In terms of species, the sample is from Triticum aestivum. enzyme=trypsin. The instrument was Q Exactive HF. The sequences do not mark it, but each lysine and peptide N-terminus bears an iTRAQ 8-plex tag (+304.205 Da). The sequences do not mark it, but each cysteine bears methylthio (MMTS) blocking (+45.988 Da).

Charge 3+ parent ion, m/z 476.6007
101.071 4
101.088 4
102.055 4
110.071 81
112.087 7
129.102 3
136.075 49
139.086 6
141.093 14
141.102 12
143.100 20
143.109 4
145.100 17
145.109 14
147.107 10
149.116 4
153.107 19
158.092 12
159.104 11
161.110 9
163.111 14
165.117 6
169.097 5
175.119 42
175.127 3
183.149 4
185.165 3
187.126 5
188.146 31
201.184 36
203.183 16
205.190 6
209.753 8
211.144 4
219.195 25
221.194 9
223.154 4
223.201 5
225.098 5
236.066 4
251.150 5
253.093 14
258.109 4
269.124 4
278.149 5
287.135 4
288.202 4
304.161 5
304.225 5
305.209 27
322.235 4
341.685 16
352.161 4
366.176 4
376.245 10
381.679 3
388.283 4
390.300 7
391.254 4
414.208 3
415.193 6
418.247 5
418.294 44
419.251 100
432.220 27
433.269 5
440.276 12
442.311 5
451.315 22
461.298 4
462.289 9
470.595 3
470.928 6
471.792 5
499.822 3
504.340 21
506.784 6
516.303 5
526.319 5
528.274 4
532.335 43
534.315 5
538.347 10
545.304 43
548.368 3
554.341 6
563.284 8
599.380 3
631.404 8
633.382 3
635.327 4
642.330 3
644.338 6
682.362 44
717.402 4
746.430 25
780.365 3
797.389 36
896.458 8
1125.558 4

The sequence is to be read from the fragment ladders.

The neutral mass is 1426.780 Da for the 3+ precursor at m/z 476.6007.

The y series is read from the C-terminus and starts from water plus a proton (19.018):
y1 175.119: +156.101 = R
y2 304.161: +129.042 = E
y3 432.220: +128.059 = Q
y4 545.304: +113.084 = L/I
y5 682.362: +137.058 = H
y6 797.389: +115.027 = D
y7 896.458: +99.069 = V
Subtract the last y ion from the whole peptide (MH+): 531.33 = tentatively A + R, or L/I + N, or Q + V, after taking off the terminal +304.21, order unknown

Series: b; read from: N-terminus; start: a proton (1.007):
b1 419.251: +418.244 = N with the terminal +304.21
b2 532.335: +113.084 = L/I
b3 631.404: +99.069 = V
b4 746.430: +115.026 = D

The peptide that matches is NLVDHLQER, with a calculated mass of 1426.784 Da. These steps cannot tell L from I.

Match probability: 99%
Fragment matches:
- 101.071: immonium Q
- 102.055: immonium E
- 110.071: immonium H
- 112.087: immonium R-NH3
- 158.092: y1-NH3
- 175.119: y1
- 223.154: internal HL-CO
- 225.098: internal DH-CO
- 251.150: internal HL
- 253.093: internal DH
- 258.109: internal QE
- 287.135: y2-NH3
- 304.161: y2
- 305.209: cleaved tag
- 341.685: y5++
- 352.161: internal VDH
- 366.176: internal DHL
- 414.208: y3-H2O
- 415.193: y3-NH3
- 419.251: b1
- 432.220: y3
- 470.595: p-H2O+++
- 470.928: p-NH3+++
- 504.340: a2
- 528.274: y4-NH3
- 532.335: b2
- 545.304: y4
- 631.404: b3
- 682.362: y5
- 746.430: b4
- 780.365: y6-NH3
- 797.389: y6
- 896.458: y7